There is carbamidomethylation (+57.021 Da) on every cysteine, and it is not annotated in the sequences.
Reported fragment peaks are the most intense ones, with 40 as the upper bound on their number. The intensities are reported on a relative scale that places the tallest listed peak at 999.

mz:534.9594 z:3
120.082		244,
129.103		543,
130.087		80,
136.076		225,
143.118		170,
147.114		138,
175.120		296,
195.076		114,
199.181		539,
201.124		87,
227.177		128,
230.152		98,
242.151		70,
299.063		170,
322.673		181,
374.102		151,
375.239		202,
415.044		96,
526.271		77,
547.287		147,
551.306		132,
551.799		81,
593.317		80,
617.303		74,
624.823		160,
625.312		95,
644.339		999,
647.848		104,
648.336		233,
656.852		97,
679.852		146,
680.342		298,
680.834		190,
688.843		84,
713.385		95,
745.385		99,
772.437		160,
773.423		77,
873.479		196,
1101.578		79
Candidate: LLQM[Oxidation]DLTKPGDISR, 99%
Modified residues: oxidation on M4; Molecular formula: C68H119N19O23S; Error: +7.3 ppm; Intensity explained: 59%; Cleavages seen: 11 of 13; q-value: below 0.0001; From protein: 11-beta-hydroxysteroid dehydrogenase type 2 (HSD11B2, P80365); Residues the ladder does not order: G10-D11, I12-S13
Fragment assignments: 175.12 -> y1+, 375.24 -> y3+, 547.29 -> y5+, 644.34 -> y6+, 322.67 -> y6++, 772.44 -> y7+, 873.48 -> y8+, 1101.58 -> y10+, 551.31 -> y10++, 624.82 -> y11++, 688.84 -> y12++, 745.39 -> y13++, 227.18 -> b2+, 617.30 -> b5+, 656.85 -> y12-CH4SO++, 679.85 -> y12-H2O++, 680.34 -> y12-NH3++, 199.18 -> a2+, 201.12 -> internal-IS, 230.15 -> internal-TK, 242.15 -> internal-LQ

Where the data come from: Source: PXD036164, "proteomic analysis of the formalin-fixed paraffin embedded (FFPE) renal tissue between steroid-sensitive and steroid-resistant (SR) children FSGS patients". This sample is of Homo sapiens origin. Sample details: material: kidney biopsy, formalin-fixed paraffin-embedded; clinical group: focal segmental glomerulosclerosis (children). The enzyme used for digestion was trypsin. The peptide ions were fragmented by HCD; the mass spectrometer was Q Exactive HF.